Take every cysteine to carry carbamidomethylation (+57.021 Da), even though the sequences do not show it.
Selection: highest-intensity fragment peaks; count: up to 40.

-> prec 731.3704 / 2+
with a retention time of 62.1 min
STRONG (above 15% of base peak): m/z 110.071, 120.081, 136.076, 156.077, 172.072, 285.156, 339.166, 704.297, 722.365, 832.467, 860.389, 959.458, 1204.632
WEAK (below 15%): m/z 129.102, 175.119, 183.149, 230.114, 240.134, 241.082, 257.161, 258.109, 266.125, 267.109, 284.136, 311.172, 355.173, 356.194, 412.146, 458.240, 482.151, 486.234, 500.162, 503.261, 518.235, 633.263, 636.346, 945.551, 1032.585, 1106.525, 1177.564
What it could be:
- QEGDSLPVSAFVGR, probability 0.90
Calculated monoisotopic mass: 1460.7260 Da; Matched intensity: 38%; Backbone bonds with an ion: 6 of 13; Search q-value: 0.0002; Termini: one end was not made by the enzyme
Assigned peaks:
ion	m/z
Imm-F	120.081
y1	175.119
a2	230.114
b2-NH3	241.082
b2	258.109
b4-H2O	412.146
b5-NH3	500.162
y6	636.346
precursor-H2O^2	722.365
y8	832.467
y9	945.551
y10	1032.585
y12	1204.632

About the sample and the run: Proteolysis: trypsin. The spectra come from Orbitrap Exploris 480, and fragmentation was by HCD.